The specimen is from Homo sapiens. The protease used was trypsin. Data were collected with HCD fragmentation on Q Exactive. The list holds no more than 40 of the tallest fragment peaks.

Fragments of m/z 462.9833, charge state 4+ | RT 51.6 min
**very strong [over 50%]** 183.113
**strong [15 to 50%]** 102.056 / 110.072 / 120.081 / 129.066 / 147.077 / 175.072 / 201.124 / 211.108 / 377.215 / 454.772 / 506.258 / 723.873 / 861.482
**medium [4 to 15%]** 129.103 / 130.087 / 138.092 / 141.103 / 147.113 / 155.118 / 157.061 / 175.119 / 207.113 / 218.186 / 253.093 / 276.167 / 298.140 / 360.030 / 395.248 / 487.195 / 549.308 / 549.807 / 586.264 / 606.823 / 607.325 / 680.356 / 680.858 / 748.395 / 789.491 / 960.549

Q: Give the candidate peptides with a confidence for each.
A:
#1 EVSSSFDHVIK[+114.0429]ETTR [0.99]

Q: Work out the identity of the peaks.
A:
a(1) 102.056
H immonium 110.072
F immonium 120.081
SS-28 internal 147.077
SS-18 internal 157.061
SS internal 175.072
y(1) 175.119
a(2) 201.124
b(2)-18 211.108
DH internal 253.093
y(2) 276.167
b(3)-18 298.140
y(3) 377.215
SFDH internal 487.195
y(4) 506.258
y(8)^2+ 549.308
y(8)^2+ 13C 549.807
y(9)^2+ 606.823
y(9)^2+ 13C 607.325
y(10)^2+ 680.356
y(10)^2+ 13C 680.858
y(11)^2+ 723.873
y(5) 748.395
y(6) 861.482
y(7) 960.549

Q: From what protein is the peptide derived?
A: Mitochondrial carrier homolog 2 (MTCH2, Q9Y6C9), residues 112 to 126.

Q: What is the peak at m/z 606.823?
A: At m/z 606.823: y(9)^2+, corresponding to the last 9 residues (DHVIKETTR), charge 2+.

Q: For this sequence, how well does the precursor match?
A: Calculated m/z: 462.9826; error: +1.5 ppm.